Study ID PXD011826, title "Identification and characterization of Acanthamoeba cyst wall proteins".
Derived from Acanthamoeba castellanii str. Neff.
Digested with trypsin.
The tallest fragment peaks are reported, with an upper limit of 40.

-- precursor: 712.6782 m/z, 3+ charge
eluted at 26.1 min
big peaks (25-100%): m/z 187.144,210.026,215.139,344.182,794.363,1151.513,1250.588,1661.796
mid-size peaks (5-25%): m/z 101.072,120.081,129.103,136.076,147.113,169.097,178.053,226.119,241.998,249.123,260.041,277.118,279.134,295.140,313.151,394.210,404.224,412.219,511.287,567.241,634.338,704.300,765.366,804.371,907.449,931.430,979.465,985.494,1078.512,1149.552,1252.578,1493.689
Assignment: TLEMPAGSVVGYQVHSDSMK - confident, 99%
Mods: none; Chemical formula: C91H146N24O31S2; Monoisotopic mass: 2135.0027 Da; Precursor error: +4.7 ppm; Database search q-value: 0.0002; Protein match: mRNA cap-binding protein (ACA1_069320, L8HF00)
Interpreted peaks: 1661.796 [y16], 187.144 [a2], 1151.513 [y10], 344.182 [b3], 215.139 [b2], 1250.588 [y11], 1493.689 [y14], 704.300 [y6], 129.103 [y1-H2O], 226.119 [internal-PAG], 313.151 [internal-PAGS], 412.219 [internal-PAGSV], 567.241 [y5], 147.113 [y1], 136.076 [immonium Y], 985.494 [b10], 101.072 [immonium Q], 511.287 [internal-PAGSVV], 169.097 [internal-PA], 931.430 [y8]
Probable co-eluting peptide: FEAGNLC[Carbamidomethyl]MVTAGR (2+), giving 277.118 [b2], 404.224 [y4], 634.338 [y6], 794.363 [y7], 907.449 [y8], 1078.512 [y10], 1149.552 [y11]